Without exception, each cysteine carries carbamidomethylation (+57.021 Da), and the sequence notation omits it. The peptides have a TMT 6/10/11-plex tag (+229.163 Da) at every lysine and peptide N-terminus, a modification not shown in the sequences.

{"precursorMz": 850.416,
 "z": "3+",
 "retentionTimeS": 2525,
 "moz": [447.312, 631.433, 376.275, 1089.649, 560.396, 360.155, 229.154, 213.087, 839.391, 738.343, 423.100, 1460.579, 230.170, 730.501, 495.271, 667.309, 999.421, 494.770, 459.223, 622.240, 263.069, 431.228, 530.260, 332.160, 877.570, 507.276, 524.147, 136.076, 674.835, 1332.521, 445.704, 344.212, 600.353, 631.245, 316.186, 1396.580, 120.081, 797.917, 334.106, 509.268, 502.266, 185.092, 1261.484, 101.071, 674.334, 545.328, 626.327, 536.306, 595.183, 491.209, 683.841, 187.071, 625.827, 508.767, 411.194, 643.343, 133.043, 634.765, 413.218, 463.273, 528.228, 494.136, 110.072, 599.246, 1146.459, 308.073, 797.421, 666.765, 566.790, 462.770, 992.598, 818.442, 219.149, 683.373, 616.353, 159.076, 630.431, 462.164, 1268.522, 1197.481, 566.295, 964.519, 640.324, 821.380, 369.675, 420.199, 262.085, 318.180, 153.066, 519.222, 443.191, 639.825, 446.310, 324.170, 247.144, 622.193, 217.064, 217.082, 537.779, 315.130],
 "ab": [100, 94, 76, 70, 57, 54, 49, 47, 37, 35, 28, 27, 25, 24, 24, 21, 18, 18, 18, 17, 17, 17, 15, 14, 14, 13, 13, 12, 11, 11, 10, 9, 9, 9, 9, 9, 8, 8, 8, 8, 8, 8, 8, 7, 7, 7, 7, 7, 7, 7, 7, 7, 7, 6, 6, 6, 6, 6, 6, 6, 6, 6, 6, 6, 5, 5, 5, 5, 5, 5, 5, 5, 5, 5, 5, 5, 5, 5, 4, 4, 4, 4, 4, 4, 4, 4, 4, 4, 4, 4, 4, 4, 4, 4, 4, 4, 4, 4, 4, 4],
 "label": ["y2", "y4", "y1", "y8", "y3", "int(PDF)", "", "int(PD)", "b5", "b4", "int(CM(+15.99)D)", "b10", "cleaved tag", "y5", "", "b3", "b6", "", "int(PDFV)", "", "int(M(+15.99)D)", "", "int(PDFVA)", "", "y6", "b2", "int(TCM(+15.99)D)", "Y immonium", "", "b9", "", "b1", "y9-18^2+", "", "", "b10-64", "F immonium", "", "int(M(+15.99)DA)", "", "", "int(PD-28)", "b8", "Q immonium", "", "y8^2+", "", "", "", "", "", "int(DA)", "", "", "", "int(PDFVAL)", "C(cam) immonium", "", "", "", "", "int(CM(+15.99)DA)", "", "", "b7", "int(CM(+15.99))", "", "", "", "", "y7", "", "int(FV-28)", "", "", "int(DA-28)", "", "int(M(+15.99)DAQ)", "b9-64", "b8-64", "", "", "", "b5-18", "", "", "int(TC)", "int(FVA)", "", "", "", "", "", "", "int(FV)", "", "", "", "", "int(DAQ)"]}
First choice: NYCATCM(+15.99)DAQPDFVALAK, probability 99%
Mods: oxidation on M7; Monoisotopic mass: 2548.2166 Da; Intensity explained: 71%; Bond coverage: 17 of 17; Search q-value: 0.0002; From protein: Acetolactate synthase (ilvB, A0A6P1ZJL3); Protein positions: 497-514; Protein's organism: Oceanidesulfovibrio marinus; Stretches of unproven order: none

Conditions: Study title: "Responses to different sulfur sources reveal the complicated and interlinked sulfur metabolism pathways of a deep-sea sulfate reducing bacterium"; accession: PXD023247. Species of origin: Oceanidesulfovibrio marinus. Sample details: run type: fraction series; strain: CS1; material: cells. Digestion was done with trypsin. Which instrument and fragmentation? Q Exactive Plus and HCD.